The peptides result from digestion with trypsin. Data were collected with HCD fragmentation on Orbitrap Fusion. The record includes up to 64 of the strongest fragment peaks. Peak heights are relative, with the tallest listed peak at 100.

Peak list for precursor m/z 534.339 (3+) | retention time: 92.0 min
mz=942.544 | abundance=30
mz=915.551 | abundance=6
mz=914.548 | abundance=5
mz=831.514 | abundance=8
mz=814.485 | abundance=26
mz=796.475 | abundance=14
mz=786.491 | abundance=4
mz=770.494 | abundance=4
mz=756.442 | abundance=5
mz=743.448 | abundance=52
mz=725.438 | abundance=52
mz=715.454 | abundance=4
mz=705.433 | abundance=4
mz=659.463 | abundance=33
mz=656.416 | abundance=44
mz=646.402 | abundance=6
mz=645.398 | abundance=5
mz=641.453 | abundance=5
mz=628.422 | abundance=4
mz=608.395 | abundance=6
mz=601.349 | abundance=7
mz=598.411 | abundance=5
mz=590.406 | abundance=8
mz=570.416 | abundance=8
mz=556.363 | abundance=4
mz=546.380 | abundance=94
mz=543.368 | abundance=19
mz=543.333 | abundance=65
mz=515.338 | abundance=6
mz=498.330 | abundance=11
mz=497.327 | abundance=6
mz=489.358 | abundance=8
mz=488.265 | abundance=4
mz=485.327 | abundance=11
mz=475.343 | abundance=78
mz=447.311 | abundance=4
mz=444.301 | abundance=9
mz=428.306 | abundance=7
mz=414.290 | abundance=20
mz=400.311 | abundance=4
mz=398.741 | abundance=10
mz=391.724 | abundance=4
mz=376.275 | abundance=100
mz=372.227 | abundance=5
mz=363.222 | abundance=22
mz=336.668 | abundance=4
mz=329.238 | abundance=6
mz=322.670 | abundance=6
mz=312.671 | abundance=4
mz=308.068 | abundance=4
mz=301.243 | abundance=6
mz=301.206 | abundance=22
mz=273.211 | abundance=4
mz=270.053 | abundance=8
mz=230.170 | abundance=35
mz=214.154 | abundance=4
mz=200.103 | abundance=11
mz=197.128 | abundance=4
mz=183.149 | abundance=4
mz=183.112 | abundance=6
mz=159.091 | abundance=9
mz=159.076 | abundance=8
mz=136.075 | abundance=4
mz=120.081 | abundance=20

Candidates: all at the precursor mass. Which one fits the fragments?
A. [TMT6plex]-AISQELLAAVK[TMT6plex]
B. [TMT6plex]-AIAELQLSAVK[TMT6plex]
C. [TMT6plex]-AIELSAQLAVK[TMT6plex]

[TMT6plex]-AIELSAQLAVK[TMT6plex] (C).

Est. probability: 0.99
Peak labels: y1 (376.275) | y2 (475.343) | y3 (546.380) | y4 (659.463) | b1 (301.206) | b2 (414.290) | b3 (543.333) | b4 (656.416) | b5 (743.448) | b6 (814.485) | b7 (942.544) | y4-18 (641.453) | y5-17 (770.494) | b5-18 (725.438) | b6-18 (796.475) | a1 (273.211) | a3 (515.338) | a4 (628.422) | a5 (715.454) | a6 (786.491) | a7 (914.548) | internal SA (159.076) | internal AQ (200.103) | tag ion (230.170) | a7 M+1 (915.551)